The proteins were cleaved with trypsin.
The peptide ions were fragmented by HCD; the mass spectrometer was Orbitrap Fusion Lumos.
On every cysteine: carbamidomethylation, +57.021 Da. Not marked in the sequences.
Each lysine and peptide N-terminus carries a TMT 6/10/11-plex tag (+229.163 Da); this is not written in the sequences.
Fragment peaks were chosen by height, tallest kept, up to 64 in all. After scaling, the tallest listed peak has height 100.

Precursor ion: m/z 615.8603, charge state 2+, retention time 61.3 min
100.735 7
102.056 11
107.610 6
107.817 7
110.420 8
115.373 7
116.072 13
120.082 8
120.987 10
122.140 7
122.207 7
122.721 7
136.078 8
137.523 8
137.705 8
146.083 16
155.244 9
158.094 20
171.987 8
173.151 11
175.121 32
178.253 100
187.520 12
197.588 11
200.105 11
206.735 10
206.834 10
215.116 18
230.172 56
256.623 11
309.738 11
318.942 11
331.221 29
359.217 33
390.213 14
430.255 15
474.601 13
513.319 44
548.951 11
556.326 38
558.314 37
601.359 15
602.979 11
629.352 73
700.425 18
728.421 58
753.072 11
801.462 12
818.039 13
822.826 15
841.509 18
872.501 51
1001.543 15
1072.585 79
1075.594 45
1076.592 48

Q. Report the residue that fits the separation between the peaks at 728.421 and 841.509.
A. They sit 113.088 apart, and that matches leucine or isoleucine (L/I) (residue mass 113.084).

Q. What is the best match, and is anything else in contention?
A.
  EAGAAVIGTGR	99%

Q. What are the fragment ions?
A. 175.121 [y1]; 390.213 [y4]; 801.462 [y9]; 872.501 [y10]; 359.217 [b1]; 430.255 [b2]; 558.314 [b4]; 629.352 [b5]; 728.421 [b6]; 841.509 [b7]; 158.094 [y1-NH3]; 215.116 [y2-NH3]; 331.221 [a1]; 601.359 [a5]; 700.425 [a6]; 200.105 [internal-AGA]; 102.056 [imm E]; 230.172 [intact tag]

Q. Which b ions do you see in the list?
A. b1, b2, b4, b5, b6 and b7.

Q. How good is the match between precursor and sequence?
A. The error is +10.5 ppm relative to the theoretical m/z of 615.8538.